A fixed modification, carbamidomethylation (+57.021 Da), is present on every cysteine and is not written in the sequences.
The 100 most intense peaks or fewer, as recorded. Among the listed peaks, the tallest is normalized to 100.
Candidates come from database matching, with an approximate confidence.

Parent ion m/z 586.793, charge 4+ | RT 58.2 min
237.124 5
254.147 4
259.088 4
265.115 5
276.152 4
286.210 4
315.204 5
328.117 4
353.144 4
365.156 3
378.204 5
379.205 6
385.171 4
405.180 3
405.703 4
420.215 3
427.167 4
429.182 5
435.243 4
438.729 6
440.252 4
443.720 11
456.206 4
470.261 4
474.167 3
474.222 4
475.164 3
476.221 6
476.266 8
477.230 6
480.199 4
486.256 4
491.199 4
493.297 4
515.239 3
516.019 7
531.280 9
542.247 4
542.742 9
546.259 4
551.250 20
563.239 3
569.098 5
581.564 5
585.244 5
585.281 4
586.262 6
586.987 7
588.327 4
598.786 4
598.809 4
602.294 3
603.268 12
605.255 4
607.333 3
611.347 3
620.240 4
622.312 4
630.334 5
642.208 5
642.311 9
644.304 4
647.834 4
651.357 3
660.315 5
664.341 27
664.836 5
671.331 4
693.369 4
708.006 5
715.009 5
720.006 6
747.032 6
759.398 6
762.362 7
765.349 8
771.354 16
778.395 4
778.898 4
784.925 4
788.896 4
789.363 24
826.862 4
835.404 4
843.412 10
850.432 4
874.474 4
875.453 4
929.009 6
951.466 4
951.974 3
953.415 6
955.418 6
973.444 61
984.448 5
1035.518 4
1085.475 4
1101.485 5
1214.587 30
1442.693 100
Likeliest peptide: SVKESEEIDLIQHACDITEK 99%
Intensity explained: 50%
Backbone bonds with an ion: 12 of 19
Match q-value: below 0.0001
Peak assignments: 1442.693 = y12; 973.444 = y8; 1214.587 = y10; 664.341 = y11^2; 789.363 = b7; 551.250 = y9^2; 771.354 = b7-H2O; 531.280 = b5; 642.311 = b6-H2O; 542.742 = y9-NH3^2; 765.349 = y6; 955.418 = y8-H2O; 720.006 = y18^3; 1101.485 = y9; 315.204 = b3; 660.315 = b6; 598.786 = y10-H2O^2; 276.152 = y2; 542.247 = y9-H2O^2; 778.395 = y13^2; 474.222 = int. KESE; 470.261 = int. DLIQ; 778.898 = y13^2 isotope

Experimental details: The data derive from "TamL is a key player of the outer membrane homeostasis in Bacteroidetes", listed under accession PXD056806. The sample material stems from Flavobacterium johnsoniae. The sample: medium: CYE medium. Digestion protease: trypsin. MS used: timsTOF Pro.